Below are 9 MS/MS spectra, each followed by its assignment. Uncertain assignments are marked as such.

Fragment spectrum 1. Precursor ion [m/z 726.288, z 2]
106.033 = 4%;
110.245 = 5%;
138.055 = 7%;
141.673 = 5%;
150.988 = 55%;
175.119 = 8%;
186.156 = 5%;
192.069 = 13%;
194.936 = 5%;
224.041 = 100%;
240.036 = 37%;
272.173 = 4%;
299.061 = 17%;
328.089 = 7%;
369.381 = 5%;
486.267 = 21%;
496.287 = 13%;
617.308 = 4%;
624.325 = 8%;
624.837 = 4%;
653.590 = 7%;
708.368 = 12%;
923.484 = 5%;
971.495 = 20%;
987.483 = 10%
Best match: no reliable match
Measured neutral mass: 1450.561 Da

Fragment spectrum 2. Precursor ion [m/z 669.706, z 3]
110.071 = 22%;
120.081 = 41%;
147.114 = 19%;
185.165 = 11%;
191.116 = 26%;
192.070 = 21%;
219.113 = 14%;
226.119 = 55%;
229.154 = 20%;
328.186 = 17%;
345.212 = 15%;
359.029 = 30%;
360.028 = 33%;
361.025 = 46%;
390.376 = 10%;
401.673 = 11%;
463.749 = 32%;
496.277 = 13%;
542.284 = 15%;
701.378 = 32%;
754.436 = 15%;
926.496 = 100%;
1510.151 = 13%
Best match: none found
Measured neutral mass: 2006.096 Da

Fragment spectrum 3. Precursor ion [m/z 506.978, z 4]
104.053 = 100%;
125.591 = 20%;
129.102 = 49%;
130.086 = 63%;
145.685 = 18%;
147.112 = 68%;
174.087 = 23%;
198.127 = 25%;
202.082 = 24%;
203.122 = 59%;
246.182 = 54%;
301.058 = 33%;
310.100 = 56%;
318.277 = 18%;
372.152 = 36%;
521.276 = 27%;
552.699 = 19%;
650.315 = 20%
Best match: no confident match
Measured neutral mass: 2023.883 Da

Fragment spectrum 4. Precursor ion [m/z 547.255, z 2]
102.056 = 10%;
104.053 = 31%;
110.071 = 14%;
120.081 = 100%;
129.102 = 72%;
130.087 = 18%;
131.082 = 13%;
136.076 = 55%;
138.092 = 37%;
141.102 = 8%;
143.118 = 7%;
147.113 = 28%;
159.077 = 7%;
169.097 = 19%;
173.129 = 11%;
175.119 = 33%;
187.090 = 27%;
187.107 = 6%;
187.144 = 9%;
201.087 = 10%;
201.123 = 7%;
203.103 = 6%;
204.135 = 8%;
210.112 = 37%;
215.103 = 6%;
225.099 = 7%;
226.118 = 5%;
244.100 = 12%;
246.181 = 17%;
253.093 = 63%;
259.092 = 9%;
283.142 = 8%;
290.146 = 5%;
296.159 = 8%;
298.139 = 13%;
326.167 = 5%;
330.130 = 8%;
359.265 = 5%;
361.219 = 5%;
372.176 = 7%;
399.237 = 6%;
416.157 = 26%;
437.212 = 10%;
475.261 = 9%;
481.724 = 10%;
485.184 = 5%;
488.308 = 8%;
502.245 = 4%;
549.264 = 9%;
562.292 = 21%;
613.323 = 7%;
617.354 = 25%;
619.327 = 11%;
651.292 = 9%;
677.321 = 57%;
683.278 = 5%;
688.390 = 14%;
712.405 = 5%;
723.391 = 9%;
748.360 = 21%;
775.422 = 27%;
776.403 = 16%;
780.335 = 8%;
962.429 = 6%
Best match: unassigned
Measured neutral mass: 1092.495 Da

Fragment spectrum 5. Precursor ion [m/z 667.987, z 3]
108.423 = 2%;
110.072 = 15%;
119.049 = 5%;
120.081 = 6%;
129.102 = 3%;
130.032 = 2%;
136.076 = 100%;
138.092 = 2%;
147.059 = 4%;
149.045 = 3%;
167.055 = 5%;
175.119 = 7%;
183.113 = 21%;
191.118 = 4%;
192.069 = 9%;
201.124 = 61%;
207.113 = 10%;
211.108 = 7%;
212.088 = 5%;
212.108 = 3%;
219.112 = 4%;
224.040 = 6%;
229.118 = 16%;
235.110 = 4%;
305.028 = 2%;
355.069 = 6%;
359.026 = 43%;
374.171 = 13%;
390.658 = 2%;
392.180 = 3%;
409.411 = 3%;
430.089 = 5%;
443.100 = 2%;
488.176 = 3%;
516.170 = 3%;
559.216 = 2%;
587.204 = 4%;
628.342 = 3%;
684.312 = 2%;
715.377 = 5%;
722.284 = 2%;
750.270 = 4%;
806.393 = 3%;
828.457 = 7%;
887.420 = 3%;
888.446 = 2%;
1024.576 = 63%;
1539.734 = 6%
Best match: no reliable match
Measured neutral mass: 2000.939 Da

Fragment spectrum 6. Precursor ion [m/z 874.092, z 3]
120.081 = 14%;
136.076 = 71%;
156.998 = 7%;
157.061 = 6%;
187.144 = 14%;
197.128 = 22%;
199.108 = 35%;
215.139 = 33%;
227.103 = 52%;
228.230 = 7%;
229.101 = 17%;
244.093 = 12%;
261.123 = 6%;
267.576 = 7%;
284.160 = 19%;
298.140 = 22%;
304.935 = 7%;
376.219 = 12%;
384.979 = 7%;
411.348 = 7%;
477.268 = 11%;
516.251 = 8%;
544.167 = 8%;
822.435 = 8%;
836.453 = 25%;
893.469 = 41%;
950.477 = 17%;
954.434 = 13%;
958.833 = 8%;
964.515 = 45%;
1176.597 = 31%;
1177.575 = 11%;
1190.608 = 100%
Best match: not identified
Measured neutral mass: 2619.254 Da

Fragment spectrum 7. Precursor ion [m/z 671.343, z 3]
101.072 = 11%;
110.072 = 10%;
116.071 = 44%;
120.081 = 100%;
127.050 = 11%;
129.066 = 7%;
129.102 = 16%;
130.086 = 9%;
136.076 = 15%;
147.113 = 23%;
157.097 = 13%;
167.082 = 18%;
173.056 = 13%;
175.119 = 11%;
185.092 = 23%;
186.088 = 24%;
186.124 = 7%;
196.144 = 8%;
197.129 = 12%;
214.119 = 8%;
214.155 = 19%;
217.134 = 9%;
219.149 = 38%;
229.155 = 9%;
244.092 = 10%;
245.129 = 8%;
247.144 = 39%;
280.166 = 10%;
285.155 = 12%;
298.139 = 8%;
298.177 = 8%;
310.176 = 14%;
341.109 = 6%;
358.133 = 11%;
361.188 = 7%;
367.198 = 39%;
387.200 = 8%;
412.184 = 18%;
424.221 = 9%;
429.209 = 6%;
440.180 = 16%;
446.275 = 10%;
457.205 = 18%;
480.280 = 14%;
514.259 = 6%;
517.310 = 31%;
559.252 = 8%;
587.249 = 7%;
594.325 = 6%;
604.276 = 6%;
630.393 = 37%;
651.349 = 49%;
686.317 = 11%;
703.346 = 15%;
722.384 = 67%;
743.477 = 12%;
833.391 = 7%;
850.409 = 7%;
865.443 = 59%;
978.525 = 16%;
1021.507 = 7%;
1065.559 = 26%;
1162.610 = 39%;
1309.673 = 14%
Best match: unassigned
Measured neutral mass: 2011.007 Da

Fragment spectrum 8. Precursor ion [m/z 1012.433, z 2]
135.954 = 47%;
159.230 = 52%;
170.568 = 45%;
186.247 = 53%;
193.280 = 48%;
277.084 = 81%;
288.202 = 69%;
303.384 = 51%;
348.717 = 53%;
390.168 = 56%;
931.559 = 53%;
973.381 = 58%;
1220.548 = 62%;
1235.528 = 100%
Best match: M[Oxidation]EIGSAEAPEESDNMEIR (low) or MEIGSAEAPEESDNM[Oxidation]EIR (very low)
Too few site-determining ions to place the modification firmly.
Measured neutral mass: 2022.851 Da
Peak assignments, taking the likeliest candidate: 277.08 = b2, 288.20 = y2, 390.17 = b3

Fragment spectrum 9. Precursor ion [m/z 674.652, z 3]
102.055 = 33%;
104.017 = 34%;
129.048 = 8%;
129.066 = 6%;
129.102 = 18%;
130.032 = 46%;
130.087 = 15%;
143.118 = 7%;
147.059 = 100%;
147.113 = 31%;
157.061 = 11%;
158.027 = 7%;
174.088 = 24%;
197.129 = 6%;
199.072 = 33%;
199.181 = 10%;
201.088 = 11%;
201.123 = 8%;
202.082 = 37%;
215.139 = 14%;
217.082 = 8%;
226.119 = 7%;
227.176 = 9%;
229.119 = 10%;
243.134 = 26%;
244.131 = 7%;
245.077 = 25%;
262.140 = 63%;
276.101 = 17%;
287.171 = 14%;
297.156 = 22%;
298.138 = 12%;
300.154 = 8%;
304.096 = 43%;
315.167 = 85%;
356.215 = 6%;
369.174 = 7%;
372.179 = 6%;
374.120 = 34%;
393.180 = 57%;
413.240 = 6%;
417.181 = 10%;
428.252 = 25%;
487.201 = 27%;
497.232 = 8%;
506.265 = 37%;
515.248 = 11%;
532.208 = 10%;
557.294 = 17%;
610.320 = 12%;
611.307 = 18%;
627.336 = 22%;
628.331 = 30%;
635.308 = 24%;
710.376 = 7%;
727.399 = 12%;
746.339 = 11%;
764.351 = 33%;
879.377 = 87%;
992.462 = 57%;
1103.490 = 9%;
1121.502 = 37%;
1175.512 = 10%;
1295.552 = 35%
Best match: NSLIEAVC[+71.0371]ELDEELMDK (fairly high)
Protein: Elongation factor G (fusA, P80868)
Measured neutral mass: 2020.934 Da
Peak assignments: 102.06 = imm. E, 129.10 = y1-H2O, 130.09 = y1-NH3, 147.11 = y1, 174.09 = a2, 199.18 = internal-LI-CO, 201.09 = internal-EA, 201.12 = internal-SL, 202.08 = b2, 215.14 = internal-IE-CO, 217.08 = internal-DE-CO, 227.18 = internal-LI, 229.12 = internal-LD, 243.13 = internal-IE, 244.13 = y2-H2O, 245.08 = internal-DE, 262.14 = y2, 276.10 = internal-C[+71.0371]E-CO, 287.17 = a3, 297.16 = b3-H2O, 298.14 = b3-NH3, 300.15 = internal-EAV, 304.10 = internal-C[+71.0371]E, 315.17 = b3, 372.18 = internal-EEL, 374.12 = internal-DEE, 393.18 = y3, 413.24 = internal-IEAV, 417.18 = internal-C[+71.0371]EL, 428.25 = b4, 487.20 = internal-ELDE, 506.27 = y4, 532.21 = internal-C[+71.0371]ELD, 557.29 = b5, 610.32 = b6-H2O, 611.31 = b6-NH3, 628.33 = b6, 635.31 = y5, 710.38 = b7-NH3, 727.40 = b7, 746.34 = y6-H2O, 764.35 = y6, 879.38 = y7, 992.46 = y8, 1103.49 = y9-H2O, 1121.50 = y9, 1295.55 = y10

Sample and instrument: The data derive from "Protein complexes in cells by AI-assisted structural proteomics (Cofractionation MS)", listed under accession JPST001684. The specimen is from Bacillus subtilis subsp. subtilis str. 168. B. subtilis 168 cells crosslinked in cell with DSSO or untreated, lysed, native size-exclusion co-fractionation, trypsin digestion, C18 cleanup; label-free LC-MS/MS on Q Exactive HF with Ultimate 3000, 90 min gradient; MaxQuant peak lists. The protease used was trypsin.